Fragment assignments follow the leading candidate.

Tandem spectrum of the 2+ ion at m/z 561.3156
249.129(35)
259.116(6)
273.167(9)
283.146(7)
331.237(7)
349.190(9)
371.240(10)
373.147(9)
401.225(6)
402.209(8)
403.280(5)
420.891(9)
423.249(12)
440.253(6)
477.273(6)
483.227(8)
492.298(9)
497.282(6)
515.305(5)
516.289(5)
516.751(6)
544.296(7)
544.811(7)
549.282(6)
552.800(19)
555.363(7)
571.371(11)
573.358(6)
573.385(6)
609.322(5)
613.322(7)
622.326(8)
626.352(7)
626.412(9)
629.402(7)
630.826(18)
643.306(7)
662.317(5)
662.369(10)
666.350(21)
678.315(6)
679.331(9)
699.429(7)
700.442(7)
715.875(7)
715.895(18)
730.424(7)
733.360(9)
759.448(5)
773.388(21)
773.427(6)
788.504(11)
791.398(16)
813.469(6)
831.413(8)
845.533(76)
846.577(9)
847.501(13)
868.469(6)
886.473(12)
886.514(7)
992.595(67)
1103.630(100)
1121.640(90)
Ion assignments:
* 845.533 = y8
* 992.595 = y9
* 249.129 = a2
* 773.388 = b7-18
* 552.800 = prec-17^2+
* 791.398 = b7
* 886.473 = b8-18
* 788.504 = y7
* 331.237 = y3
* 555.363 = y5-18
* 573.358 = y5
* 549.282 = b5
* 678.315 = b6
Leading candidate: EFGSKELLAK (fairly high, 90%)
Modifications: none
Cleavages seen: 6 of 9
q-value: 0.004
Observed mass: 1120.617 Da
Order not fixed by the main ion series: S4-K5, L8-K10

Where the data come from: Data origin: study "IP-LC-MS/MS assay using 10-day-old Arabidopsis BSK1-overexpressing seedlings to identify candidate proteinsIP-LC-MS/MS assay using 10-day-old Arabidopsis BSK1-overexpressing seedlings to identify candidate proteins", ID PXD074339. This one is from Arabidopsis thaliana. Conditions of this sample: material: seedlings; time: 10 days; extract: anti-GFP immunoprecipitation. Proteolytic enzyme: trypsin. Recorded with CID fragmentation (instrument: timsTOF Pro).